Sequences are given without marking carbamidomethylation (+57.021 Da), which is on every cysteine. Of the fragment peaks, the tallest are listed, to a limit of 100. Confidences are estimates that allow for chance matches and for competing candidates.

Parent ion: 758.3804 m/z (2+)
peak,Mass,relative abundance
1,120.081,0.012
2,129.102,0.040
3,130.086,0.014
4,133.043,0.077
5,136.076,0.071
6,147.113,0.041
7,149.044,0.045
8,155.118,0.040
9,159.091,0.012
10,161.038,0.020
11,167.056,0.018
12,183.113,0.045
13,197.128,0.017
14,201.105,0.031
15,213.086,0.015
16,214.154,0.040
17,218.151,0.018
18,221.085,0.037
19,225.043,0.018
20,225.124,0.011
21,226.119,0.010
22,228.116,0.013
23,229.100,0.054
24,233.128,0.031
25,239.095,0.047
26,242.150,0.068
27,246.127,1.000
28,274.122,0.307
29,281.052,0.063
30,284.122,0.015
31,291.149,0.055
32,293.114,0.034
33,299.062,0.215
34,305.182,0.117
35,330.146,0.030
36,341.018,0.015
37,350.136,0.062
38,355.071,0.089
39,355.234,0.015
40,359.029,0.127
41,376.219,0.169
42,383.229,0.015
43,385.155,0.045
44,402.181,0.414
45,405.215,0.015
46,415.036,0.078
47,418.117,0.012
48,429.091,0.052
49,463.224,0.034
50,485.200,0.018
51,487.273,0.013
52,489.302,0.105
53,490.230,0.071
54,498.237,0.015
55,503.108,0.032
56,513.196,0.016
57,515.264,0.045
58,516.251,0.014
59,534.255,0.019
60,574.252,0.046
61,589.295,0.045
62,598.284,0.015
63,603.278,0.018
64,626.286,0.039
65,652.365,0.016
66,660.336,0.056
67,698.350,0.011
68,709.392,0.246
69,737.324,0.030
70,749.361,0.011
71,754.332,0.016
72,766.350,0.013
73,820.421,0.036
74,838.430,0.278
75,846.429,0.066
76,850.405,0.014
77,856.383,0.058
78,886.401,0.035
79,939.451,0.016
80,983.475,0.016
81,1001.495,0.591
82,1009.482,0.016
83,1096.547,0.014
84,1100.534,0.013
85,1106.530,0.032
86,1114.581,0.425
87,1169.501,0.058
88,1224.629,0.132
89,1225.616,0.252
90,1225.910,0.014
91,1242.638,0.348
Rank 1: CIQLYEGYIASAK [99%]
Formula: C68H106N16O21S | Calculated monoisotopic mass: 1514.7439 Da | Mass error: +1.5 ppm | Bonds covered: 11 of 12 | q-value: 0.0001 | From protein: Pre-mRNA-processing factor 39 isoform X1 (LOC113504863, A0A7E5WSK8) | Location: 791-803 | Protein's organism: Trichoplusia ni | Measured neutral mass: 1514.746 Da | Order taken from the database: C1-I2
Peak identities: 147.113 -> y1; 218.151 -> y2; 305.182 -> y3; 376.219 -> y4; 489.302 -> y5; 652.365 -> y6; 709.392 -> y7; 838.430 -> y8; 1001.495 -> y9; 1114.581 -> y10; 1242.638 -> y11; 274.122 -> b2; 402.181 -> b3; 515.264 -> b4; 129.102 -> y1-H2O; 130.086 -> y1-NH3; 820.421 -> y8-H2O; 983.475 -> y9-H2O; 1224.629 -> y11-H2O; 1225.616 -> y11-NH3; 385.155 -> b3-NH3; 498.237 -> b4-NH3; 133.043 -> a1; 246.127 -> a2; 487.273 -> a4; 214.154 -> int. IQ-CO; 242.150 -> int. IQ; 293.114 -> int. YE; 350.136 -> int. YEG; 355.234 -> int. IQL; 405.215 -> int. QLY; 513.196 -> int. YEGY; 534.255 -> int. QLYE; 136.076 -> immonium Y

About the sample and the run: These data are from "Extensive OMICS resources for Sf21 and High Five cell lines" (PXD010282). Organisms in this study: Spodoptera frugiperda and Trichoplusia ni. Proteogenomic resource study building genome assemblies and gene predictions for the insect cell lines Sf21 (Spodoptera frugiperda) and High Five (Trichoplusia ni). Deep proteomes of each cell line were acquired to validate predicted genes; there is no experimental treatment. Sample details: strain: High Five; material: cells; extract: tryptic peptides, high pH reversed-phase prefractionated; method: MaxQuant Andromeda peak list, HCD FTMS. Protein cleavage by trypsin. Peaks come from MaxQuant's processed lists, in which most multiply charged fragments are given as 1+.